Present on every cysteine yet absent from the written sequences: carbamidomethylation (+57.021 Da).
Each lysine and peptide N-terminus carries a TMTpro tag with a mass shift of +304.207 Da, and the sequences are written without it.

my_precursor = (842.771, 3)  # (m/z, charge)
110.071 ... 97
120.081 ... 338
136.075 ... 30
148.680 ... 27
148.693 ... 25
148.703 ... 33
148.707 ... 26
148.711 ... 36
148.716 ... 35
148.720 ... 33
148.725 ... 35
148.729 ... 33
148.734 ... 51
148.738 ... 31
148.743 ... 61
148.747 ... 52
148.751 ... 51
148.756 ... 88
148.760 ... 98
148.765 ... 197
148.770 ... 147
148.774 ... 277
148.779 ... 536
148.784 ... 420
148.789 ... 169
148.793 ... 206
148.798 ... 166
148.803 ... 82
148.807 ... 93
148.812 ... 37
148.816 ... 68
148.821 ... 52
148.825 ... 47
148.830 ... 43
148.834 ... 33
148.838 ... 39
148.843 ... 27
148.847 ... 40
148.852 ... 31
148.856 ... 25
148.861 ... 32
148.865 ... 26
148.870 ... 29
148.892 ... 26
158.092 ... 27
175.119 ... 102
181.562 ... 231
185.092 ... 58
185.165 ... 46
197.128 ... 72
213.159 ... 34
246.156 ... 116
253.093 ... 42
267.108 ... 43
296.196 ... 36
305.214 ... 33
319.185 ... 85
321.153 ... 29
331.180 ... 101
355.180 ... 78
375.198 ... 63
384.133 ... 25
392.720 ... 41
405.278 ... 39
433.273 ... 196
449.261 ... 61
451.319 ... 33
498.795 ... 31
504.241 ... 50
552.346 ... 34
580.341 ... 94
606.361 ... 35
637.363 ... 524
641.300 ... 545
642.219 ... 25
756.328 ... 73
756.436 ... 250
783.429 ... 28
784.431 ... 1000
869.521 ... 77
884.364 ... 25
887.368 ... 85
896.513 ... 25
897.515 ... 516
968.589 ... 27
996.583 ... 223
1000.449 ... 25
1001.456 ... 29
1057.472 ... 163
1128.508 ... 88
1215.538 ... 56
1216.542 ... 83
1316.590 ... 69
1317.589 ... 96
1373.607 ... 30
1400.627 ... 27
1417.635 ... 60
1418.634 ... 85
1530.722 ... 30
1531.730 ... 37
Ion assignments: 175.119 is y1, 246.156 is y2, 375.198 is y3, 504.241 is y4, 641.300 is y5, 321.153 is y5 2+, 756.328 is y6, 887.368 is y7, 1000.449 is y8, 1057.472 is y9, 1128.508 is y10, 1215.538 is y11, 1316.590 is y12, 1417.635 is y13, 1530.722 is y14, 433.273 is b1, 580.341 is b2, 637.363 is b3, 784.431 is b4, 897.515 is b5, 996.583 is b6, 158.092 is y1-NH3, 405.278 is a1, 552.346 is a2, 756.436 is a4, 869.521 is a5, 968.589 is a6, 185.165 is int IV-CO, 213.159 is int IV, 253.093 is int DH, 267.108 is int HE, 384.133 is int MDH, 110.071 is H immonium, 120.081 is F immonium, 305.214 is tag ion, 1001.456 is y8 isotope, 1216.542 is y11 isotope, 1317.589 is y12 isotope, 1418.634 is y13 isotope, 1531.730 is y14 isotope
Suggested sequence: QFGFIVLTTSAGIMDHEEAR
Est. probability: 99%
Modified residues: only the fixed ones; Chemical formula: C106[13C]7H177N27[15N]2O34S; Monoisotopic mass: 2525.2909 Da; Share of listed intensity explained: 55%; Bond coverage: 19 of 19; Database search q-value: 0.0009; Organism: Homo sapiens

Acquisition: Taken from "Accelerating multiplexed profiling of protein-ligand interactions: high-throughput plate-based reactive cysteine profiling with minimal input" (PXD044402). Biological source: Homo sapiens. The sample: strain: HEK293T; material: cell lysate; extract: DBIA-labelled cysteine peptides, streptavidin enrichment. Protein cleavage by trypsin. Instrument = Orbitrap Eclipse; fragmentation = HCD.